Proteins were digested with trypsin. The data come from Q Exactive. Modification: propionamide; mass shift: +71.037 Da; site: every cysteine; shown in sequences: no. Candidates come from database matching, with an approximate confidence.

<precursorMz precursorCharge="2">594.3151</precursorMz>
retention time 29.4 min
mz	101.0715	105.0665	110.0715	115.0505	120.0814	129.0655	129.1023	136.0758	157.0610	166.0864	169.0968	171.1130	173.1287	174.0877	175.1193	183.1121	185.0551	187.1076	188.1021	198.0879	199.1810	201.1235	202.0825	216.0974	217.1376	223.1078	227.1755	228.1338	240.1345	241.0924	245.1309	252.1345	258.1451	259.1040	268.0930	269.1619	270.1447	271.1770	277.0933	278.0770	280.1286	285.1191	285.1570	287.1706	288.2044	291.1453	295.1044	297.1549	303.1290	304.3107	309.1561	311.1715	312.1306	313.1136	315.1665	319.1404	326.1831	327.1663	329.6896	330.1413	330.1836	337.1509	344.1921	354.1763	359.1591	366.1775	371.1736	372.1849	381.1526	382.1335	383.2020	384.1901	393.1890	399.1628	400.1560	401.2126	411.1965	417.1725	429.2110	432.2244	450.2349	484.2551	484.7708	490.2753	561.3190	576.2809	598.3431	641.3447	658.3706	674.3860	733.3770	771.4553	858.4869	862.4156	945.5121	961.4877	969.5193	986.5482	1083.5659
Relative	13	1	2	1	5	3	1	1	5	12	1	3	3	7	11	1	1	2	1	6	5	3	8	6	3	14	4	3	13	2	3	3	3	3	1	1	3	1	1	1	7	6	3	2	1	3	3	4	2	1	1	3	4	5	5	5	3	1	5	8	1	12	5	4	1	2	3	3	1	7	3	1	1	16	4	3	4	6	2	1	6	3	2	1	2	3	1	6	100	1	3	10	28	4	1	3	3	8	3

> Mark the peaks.
658.3706: y6
858.4869: y8
399.1628: b4-H2O
240.1345: int PAA
101.0715: Imm-Q
175.1193: y1
771.4553: y7
202.0825: b2
986.5482: y9
330.1413: b3
174.0877: a2
216.0974: int SQ
417.1725: b4
285.1191: int SQS-H2O
641.3447: y6-NH3
198.0879: int SQ-H2O
313.1136: b3-NH3
329.6896: y6++
312.1306: b3-H2O
173.1287: int SI-CO
371.1736: int PAAM
201.1235: int SI
217.1376: int ML-CO
969.5193: y9-NH3
245.1309: int ML
561.3190: y5
303.1290: int SQS
484.7708: y9-H2O++
288.2044: y2
271.1770: y2-NH3
183.1121: int SI-H2O
188.1021: int SQ-CO
185.0551: b2-NH3
169.0968: int PA

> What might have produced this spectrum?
{"NSQSIPAAMLR": 0.99}

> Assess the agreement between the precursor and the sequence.
Since the calculated m/z is 594.3137, the error works out to +2.4 ppm.

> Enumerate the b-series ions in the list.
b2, b3 and b4.

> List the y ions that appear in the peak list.
y1, y2, y5, y6, y7, y8 and y9.

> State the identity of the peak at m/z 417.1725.
That's b4 at m/z 417.1725, in other words the first 4 residues (NSQS), charge 1+.